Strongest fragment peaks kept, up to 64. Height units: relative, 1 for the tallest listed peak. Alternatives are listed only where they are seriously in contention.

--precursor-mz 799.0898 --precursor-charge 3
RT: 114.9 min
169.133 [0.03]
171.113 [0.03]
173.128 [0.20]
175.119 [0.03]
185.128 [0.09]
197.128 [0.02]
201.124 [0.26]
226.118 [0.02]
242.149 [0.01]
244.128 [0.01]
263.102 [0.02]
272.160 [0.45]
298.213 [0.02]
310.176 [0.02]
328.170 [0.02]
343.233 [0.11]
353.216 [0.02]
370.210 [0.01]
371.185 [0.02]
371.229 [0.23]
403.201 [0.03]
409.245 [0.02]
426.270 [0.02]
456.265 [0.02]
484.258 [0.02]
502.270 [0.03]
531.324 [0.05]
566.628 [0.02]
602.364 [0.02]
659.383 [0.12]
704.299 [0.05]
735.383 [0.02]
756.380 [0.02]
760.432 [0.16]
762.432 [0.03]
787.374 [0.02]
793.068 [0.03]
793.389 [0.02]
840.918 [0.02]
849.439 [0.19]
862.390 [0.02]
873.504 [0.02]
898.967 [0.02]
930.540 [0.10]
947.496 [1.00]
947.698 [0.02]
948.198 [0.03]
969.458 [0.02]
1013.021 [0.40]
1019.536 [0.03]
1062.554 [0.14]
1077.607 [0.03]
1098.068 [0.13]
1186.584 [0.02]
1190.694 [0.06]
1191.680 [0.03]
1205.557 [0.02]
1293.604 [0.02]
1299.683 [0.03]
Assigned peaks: 169.133 [internal PV-CO], 171.113 [internal AV], 173.128 [a2], 175.119 [y1], 185.128 [internal LA], 197.128 [internal PV], 201.124 [b2], 242.149 [internal AGI], 272.160 [b3], 328.170 [internal VMP], 343.233 [a4], 353.216 [b4-H2O], 371.229 [b4], 484.258 [b5-H2O], 502.270 [b5], 531.324 [y5], 602.364 [y6], 659.383 [y7], 735.383 [y15 2+], 760.432 [y8], 840.918 [y17-NH3 2+], 849.439 [y17 2+], 873.504 [y9], 898.967 [y18 2+], 930.540 [y10], 947.496 [y19 2+], 1013.021 [y20 2+], 1062.554 [y21 2+], 1077.607 [y11], 1098.068 [y22 2+], 1190.694 [y12], 1205.557 [b12]
ID: SLAVMPVPMAADLFGITGAGIVSR, carrying a sodium ion in place of a proton (+21.982 Da) at an undetermined site (90%)
Protein match: DNA-binding protein (Pden_2263, A1B4B1); Protein positions: 18-41; Taxon: Paracoccus denitrificans; Precursor neutral mass: 2394.248 Da

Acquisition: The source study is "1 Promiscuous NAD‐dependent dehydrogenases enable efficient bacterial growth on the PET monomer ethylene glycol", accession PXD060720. Sample organism: Paracoccus denitrificans SD1. Sample details: material: cells. The peptides come from proteins digested with trypsin. Spectra from Orbitrap Exploris 480, fragmentation method HCD.